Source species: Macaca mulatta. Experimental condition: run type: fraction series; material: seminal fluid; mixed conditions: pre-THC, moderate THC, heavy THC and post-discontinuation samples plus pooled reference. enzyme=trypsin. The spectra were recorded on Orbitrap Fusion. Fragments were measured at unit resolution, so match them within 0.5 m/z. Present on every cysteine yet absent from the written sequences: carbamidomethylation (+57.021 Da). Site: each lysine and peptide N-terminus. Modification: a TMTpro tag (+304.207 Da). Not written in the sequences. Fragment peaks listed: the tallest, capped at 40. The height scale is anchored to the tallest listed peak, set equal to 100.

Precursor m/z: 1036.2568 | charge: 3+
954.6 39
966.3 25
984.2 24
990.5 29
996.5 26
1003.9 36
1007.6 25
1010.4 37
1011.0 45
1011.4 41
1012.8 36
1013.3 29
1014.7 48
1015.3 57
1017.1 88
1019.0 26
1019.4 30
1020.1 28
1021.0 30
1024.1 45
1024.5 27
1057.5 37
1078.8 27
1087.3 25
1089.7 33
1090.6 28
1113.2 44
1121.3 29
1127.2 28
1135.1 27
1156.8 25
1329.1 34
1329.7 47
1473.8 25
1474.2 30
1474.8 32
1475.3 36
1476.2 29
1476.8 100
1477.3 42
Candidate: TQGGSQTNYVLQTEELVAKK - 60% / something else - 40%
Peak assignments:
* 954.6 = y3
* 1015.3 = y12 2+
* 1329.1 = b19 2+